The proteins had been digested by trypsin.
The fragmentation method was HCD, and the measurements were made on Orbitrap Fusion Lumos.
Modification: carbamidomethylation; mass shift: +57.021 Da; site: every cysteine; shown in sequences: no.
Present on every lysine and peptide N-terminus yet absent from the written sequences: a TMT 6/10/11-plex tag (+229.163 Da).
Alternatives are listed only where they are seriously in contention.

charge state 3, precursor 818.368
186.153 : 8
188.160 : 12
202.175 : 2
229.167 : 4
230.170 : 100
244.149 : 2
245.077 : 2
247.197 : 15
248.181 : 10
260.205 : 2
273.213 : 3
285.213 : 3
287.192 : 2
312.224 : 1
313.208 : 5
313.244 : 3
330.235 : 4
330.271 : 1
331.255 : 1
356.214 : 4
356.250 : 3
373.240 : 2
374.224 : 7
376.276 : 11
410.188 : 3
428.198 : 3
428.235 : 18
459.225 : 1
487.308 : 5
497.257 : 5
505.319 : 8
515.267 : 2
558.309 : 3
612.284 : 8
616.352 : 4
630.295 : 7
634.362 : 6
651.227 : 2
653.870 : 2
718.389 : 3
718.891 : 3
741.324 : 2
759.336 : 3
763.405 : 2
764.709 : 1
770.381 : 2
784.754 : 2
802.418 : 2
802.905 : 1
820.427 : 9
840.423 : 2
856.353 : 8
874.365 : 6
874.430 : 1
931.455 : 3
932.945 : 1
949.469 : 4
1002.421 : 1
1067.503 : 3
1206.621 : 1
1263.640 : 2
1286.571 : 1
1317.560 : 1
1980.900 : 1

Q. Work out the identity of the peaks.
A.
tag ion	230.170
b2-CH4SO	428.235
y1	376.276
y5	820.427
y2	505.319
y3	634.362
y2-H2O	487.308
y6	949.469
y3-H2O	616.352
y8^2 iso1	718.891
y8^2	718.389
y6-H2O	931.455
y4	763.405
y10^2	840.423
y5-H2O	802.418
y7^2	653.870

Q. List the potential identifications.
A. {"M[Oxidation]DS[Phospho]DEDEKEGEEEK": "99%"}

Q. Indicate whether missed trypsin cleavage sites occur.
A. 1 missed, following K8.

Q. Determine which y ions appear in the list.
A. y1, y2, y3, y4, y5, y6, y7, y8 and y10.

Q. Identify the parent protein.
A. Protein IWS1 homolog (IWS1, Q96ST2), residues 375 to 388.

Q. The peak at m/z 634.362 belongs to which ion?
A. The m/z 634.362 peak is y3, meaning the last 3 residues (EEK), charge 1+.